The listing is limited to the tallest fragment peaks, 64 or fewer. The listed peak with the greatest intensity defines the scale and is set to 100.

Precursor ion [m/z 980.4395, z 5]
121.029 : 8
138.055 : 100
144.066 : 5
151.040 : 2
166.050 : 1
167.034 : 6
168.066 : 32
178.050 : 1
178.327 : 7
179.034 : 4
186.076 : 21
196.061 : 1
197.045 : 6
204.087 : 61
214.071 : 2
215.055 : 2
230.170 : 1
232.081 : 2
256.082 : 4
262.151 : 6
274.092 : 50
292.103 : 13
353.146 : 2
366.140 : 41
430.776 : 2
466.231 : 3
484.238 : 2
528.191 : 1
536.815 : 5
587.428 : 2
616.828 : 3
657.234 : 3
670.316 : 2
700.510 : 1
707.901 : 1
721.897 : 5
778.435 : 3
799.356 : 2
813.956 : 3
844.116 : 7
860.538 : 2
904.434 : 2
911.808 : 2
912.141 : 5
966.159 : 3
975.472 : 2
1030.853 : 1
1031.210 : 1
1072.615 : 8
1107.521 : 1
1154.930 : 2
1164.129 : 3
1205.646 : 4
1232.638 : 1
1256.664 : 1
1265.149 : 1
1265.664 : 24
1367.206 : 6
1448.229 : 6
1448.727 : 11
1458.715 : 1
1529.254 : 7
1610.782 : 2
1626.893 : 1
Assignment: [+229.1629]-K[+229.1629]LC[+57.0215]PDC[+57.0215]PLLAPLN[+2569.9046]DSR isolated at M+1, probable
Molecular formula: C193[13C]8H332N32[15N]2O100S2
Explained intensity: 84%
Cleavages seen: 9 of 15
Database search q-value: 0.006
Protein: Alpha-2-HS-glycoprotein (AHSG, P12763)
Protein positions: 144-159
Order taken from the database: P4-D5, P7-L8, P11-D14, S15-R16
What each peak is:
121.029 : 8 "?"
138.055 : 100 "HexNAc fragment oxonium"
144.066 : 5 "HexNAc fragment oxonium"
151.040 : 2 "?"
166.050 : 1 "?"
167.034 : 6 "?"
168.066 : 32 "HexNAc-2H2O oxonium"
178.050 : 1 "?"
178.327 : 7 "?"
179.034 : 4 "?"
186.076 : 21 "HexNAc-H2O oxonium"
196.061 : 1 "?"
197.045 : 6 "?"
204.087 : 61 "HexNAc oxonium"
214.071 : 2 "?"
215.055 : 2 "?"
230.170 : 1 "cleaved tag"
232.081 : 2 "?"
256.082 : 4 "?"
262.151 : 6 "y2"
274.092 : 50 "NeuAc-H2O oxonium"
292.103 : 13 "NeuAc oxonium"
353.146 : 2 "?"
366.140 : 41 "HexHexNAc oxonium"
430.776 : 2 "b3^2"
466.231 : 3 "?"
484.238 : 2 "?"
528.191 : 1 "Hex2HexNAc oxonium"
536.815 : 5 "b5^2"
587.428 : 2 "b1"
616.828 : 3 "b6^2"
657.234 : 3 "HexHexNAcNeuAc oxonium"
670.316 : 2 "?"
700.510 : 1 "b2"
707.901 : 1 "?"
721.897 : 5 "b8^2"
778.435 : 3 "b9^2"
799.356 : 2 "?"
813.956 : 3 "b10^2"
844.116 : 7 "Y1^3"
860.538 : 2 "b3"
904.434 : 2 "?"
911.808 : 2 "Y2^3"
912.141 : 5 "Y2^3 iso1"
966.159 : 3 "?"
975.472 : 2 "?"
1030.853 : 1 "?"
1031.210 : 1 "?"
1072.615 : 8 "b5"
1107.521 : 1 "?"
1154.930 : 2 "?"
1164.129 : 3 "Y0^2"
1205.646 : 4 "?"
1232.638 : 1 "b6"
1256.664 : 1 "?"
1265.149 : 1 "?"
1265.664 : 24 "Y1^2"
1367.206 : 6 "Y2^2"
1448.229 : 6 "Y3^2"
1448.727 : 11 "Y3^2 iso1"
1458.715 : 1 "?"
1529.254 : 7 "Y4^2"
1610.782 : 2 "?"
1626.893 : 1 "b10"

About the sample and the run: The origin of the sample is Homo sapiens. Sample details: material: cultured cells. Digestion of the proteins employed trypsin. Note that the data were acquired on Orbitrap Fusion Lumos with HCD fragmentation.